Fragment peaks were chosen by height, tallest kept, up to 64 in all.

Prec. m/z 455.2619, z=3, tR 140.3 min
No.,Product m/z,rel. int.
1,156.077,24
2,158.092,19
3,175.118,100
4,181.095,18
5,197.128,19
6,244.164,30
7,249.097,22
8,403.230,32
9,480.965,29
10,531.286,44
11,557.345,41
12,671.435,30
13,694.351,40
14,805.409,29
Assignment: KLFPALYQLDR, confident, 99%
Modified residues: none
Calculated mass: 1362.7660 Da
Mass error: -1.5 ppm
Explained intensity: 58%
Backbone bonds with an ion: 5 of 10
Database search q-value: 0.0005
Measured neutral mass: 1362.764 Da
Peak assignments: y1 at 175.118, y4 at 531.286, b5 at 557.345, y5 at 694.351, y3 at 403.230, y1-NH3 at 158.092

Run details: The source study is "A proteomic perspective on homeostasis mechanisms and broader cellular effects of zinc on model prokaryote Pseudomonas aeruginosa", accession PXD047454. Source species: Pseudomonas aeruginosa PAO1. Proteomic study of how zinc availability affects Pseudomonas aeruginosa, comparing cultures grown in M9 minimal medium with or without 14.2 µM added Zn2+. Strain MPAO1 and a cntM knockout unable to make the zinc-complexing metabolite pseudopaline were used, with biological triplicates analysed by both DDA and DIA. Sample details: material: cells; medium: M9 minimal medium; time: 16 h (mid-log phase). Proteins were proteolysed with trypsin. Run on Q Exactive.